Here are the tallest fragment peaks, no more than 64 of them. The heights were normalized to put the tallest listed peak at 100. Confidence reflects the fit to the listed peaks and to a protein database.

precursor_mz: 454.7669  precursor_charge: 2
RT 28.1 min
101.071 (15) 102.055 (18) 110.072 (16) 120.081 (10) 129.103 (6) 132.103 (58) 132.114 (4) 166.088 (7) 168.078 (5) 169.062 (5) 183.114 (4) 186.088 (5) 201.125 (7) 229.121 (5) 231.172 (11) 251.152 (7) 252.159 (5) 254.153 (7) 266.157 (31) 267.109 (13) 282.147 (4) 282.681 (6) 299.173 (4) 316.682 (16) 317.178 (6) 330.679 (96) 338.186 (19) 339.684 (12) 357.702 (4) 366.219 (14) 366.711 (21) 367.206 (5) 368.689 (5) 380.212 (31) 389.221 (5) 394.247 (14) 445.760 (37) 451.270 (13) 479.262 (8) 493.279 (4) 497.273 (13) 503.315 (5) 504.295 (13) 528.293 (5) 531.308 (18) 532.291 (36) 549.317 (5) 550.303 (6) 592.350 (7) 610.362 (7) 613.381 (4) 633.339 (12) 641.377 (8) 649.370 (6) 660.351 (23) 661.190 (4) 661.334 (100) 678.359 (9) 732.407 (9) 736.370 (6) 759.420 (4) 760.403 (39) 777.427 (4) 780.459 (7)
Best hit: QGLLHEVL
Match probability: 99%
Also possible: none
Elemental formula: C41H69N11O12; Monoisotopic mass: 907.5127 Da; Precursor mass error: +7.2 ppm; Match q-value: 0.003; Protein match: ABC-2 type transport system ATP-binding protein (SAMN02745219_00204, A0A1M6AMH7); Residues: 213-220; Neutral mass: 907.519 Da; Peptide ends: one end was not made by the enzyme; Stretches of unproven order: none
Ion assignments:
m/z 101.071: a1
m/z 102.055: immonium E
m/z 110.072: immonium H
m/z 132.103: y1
m/z 168.078: b2-H2O
m/z 169.062: b2-NH3
m/z 186.088: b2
m/z 201.125: int. EV-CO
m/z 229.121: int. EV
m/z 231.172: y2
m/z 251.152: int. LH
m/z 266.157: b5-H2O++
m/z 267.109: int. HE
m/z 282.147: b3-NH3
m/z 299.173: b3
m/z 330.679: b6-H2O++
m/z 339.684: b6++
m/z 380.212: b7-H2O++
m/z 389.221: b7++
m/z 394.247: b4-H2O
m/z 445.760: prec-H2O++
m/z 479.262: y4-H2O
m/z 493.279: int. LLHE
m/z 497.273: y4
m/z 531.308: b5-H2O
m/z 532.291: b5-NH3
m/z 549.317: b5
m/z 592.350: y5-H2O
m/z 610.362: y5
m/z 660.351: b6-H2O
m/z 661.334: b6-NH3
m/z 678.359: b6
m/z 759.420: b7-H2O
m/z 760.403: b7-NH3
m/z 777.427: b7
m/z 780.459: y7

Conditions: Species sampled: Desulfofundulus sp. TPOSR. Recorded for this sample: strain: TPOSR (DSM 110707); genome: GCF_011393055.1; material: cells; time: mid-exponential phase. The protease here was trypsin. Fragmentation: HCD; instrument: Orbitrap Exploris 480.